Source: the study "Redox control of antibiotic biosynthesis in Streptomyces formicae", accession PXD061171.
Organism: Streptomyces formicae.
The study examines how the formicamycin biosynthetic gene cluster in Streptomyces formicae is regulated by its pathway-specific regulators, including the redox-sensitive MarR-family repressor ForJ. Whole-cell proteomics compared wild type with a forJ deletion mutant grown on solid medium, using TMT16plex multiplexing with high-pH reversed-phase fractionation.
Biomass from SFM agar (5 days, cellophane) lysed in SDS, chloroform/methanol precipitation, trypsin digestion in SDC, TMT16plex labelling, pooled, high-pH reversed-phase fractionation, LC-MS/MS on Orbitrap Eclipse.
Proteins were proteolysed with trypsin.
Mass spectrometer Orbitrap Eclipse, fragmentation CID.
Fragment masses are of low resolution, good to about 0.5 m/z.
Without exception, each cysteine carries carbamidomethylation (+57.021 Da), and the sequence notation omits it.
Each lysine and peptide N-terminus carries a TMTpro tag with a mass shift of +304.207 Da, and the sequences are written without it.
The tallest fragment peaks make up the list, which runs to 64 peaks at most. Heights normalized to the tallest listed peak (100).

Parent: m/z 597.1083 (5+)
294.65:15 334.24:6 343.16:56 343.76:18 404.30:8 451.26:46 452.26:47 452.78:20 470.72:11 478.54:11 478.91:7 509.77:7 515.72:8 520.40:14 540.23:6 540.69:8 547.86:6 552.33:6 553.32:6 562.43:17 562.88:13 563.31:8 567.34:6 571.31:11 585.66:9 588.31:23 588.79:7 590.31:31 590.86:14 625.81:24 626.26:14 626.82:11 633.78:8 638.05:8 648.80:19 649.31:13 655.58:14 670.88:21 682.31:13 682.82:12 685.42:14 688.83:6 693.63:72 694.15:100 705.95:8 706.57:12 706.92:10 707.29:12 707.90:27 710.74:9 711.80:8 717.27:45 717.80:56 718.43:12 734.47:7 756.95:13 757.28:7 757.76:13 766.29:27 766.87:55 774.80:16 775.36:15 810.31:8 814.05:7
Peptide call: RGQAEAFDAIGQHYDDAFPHK
Confidence: 99%
Theoretical neutral mass: 2980.5077 Da
Precursor error: -0.9 ppm
Intensity explained: 40%
Backbone bonds with an ion: 12 of 20
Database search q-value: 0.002
Measured neutral mass: 2980.505 Da
Peak annotations: 693.63: b16+++; 343.16: y3++; 717.80: y9++ or b17+++; 452.26: y5++; 451.26: y1; 590.31: b8++; 625.81: b9++; 588.31: y2; 648.80: y8++; 774.80: b12++; 294.65: y2++; 685.42: y3; 682.31: b10++; 571.31: y2-NH3; 710.74: b11++; 509.77: y6++; 567.34: y7++